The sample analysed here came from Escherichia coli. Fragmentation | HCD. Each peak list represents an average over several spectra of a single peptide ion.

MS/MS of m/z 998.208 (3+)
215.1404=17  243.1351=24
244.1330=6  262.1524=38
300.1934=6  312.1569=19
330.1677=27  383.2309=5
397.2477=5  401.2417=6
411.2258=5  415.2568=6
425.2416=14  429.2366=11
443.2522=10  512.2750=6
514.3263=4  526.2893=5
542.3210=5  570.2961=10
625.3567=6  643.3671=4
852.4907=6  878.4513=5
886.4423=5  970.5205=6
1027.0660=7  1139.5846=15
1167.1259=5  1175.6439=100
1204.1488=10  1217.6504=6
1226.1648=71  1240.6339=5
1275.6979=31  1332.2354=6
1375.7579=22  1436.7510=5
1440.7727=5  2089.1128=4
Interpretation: IESLVTPAELALRYPVTPGVATHVTDSR
Probability correct: 90%
Runners-up: -
Mods: none | Intensity explained: 89% | Taxon: Escherichia coli
Peak assignments: 215.1404 = a2; 243.1351 = b2; 262.1524 = y2; 300.1934 = int SLV; 312.1569 = b3-18; 330.1677 = b3; 401.2417 = int SLVT; 411.2258 = int PAEL; 415.2568 = a4; 425.2416 = b4-18; 429.2366 = int ESLV; 443.2522 = b4; 514.3263 = a5; 542.3210 = b5; 570.2961 = y11(2+); 625.3567 = b6-18; 643.3671 = b6; 886.4423 = y8; 970.5205 = y18(2+); 1027.0660 = y19(2+); 1139.5846 = y11; 1167.1259 = y22-17(2+); 1175.6439 = y22(2+); 1217.6504 = y23-17(2+); 1226.1648 = y23(2+); 1240.6339 = y12; 1275.6979 = y24(2+); 1332.2354 = y25(2+); 1375.7579 = y26(2+); 1436.7510 = y14